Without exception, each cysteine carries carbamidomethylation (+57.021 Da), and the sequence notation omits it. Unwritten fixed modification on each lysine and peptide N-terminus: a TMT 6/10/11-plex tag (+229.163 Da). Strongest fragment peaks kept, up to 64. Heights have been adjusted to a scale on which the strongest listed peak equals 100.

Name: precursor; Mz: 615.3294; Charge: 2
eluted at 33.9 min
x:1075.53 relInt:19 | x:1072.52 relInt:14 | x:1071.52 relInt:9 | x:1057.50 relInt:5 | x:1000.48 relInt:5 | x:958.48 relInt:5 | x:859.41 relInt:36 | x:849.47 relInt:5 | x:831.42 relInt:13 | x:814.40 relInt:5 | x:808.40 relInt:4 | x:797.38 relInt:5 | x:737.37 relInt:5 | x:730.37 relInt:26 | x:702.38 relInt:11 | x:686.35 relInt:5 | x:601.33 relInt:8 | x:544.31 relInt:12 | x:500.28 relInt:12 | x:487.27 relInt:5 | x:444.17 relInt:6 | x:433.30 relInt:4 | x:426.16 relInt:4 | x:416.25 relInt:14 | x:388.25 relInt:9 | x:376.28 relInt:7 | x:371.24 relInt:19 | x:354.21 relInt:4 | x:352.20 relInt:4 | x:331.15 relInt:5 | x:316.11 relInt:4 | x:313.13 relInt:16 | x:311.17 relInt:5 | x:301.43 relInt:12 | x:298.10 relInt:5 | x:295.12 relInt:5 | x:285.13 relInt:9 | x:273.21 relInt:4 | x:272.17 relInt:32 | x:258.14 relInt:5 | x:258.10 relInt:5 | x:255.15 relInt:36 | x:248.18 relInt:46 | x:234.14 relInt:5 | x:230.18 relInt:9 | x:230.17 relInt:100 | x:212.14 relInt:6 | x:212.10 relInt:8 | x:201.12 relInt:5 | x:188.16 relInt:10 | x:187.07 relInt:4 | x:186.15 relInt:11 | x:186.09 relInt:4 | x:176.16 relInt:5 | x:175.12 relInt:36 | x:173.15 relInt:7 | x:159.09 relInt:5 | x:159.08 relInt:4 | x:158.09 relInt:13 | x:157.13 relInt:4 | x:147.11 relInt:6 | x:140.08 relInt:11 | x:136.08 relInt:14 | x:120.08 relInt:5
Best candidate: WQGEEVPR [very strong]
Elemental formula: C52[13C]4H85N14[15N]O16; Calculated mass: 1228.6403 Da; Error: +3.2 ppm; Share of listed intensity explained: 57%; Protein match: LIM domain and actin-binding protein 1 (Lima1, Q9ERG0); Protein positions: 652-659
Fragment ions:
| m/z | ion |
|---|---|
| 158.09 | y1-17 |
| 159.09 | Imm-W |
| 175.12 | y1 |
| 230.17 | cleaved tag |
| 255.15 | y2-17 |
| 272.17 | y2 |
| 298.10 | int(GEE-18) |
| 316.11 | int(GEE) |
| 354.21 | y3-17 |
| 371.24 | y3 |
| 388.25 | a1 |
| 416.25 | b1 |
| 444.17 | int(QGEE) |
| 500.28 | y4 |
| 544.31 | b2 |
| 601.33 | b3 |
| 686.35 | y6 |
| 702.38 | a4 |
| 730.37 | b4 |
| 797.38 | y7-17 |
| 814.40 | y7 |
| 831.42 | a5 |
| 859.41 | b5 |
| 958.48 | b6 |

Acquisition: The analysed material came from Mus musculus. The sample: run type: fraction series; material: hippocampus; time: 12 months of age; extract: RIPA-insoluble fraction (8 M urea, 2% SDS); tmt mix: wild type and N40K transgenic; fraction: 33. Proteins were proteolysed with trypsin. Setup: Q Exactive HF, HCD.